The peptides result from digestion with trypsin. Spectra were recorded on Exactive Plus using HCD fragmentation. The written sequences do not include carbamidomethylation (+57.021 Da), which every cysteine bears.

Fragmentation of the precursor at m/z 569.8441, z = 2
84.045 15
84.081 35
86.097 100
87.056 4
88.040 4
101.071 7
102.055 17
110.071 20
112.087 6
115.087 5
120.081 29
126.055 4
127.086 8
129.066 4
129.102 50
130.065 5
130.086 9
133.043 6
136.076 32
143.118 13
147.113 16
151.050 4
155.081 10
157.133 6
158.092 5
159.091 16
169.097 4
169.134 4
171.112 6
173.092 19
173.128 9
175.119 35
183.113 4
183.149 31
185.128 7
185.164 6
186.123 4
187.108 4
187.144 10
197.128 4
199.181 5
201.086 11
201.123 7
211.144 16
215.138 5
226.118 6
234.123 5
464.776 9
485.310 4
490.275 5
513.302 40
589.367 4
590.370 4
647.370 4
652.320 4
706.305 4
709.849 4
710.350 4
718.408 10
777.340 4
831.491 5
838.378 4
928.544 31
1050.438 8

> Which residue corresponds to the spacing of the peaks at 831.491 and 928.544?
Gap: 97.053 | Match: proline (P) | Residue mass: 97.053

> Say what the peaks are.
147.113: y(1), 647.370: y(6), 718.408: y(7), 831.491: y(8), 928.544: y(9), 464.776: y(9) 2+, 513.302: y(10) 2+, 211.144: b(2), 129.102: y(1)-H2O, 130.086: y(1)-NH3, 183.149: a(2), 84.045: immonium Q-NH3, 84.081: immonium K-NH3, 86.097: immonium L/I, 101.071: immonium Q

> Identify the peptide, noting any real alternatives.
LPPLATGQTLK 99%

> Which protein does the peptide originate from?
DNA topoisomerase 1 (topA, Q2RJP9), residues 436 to 446.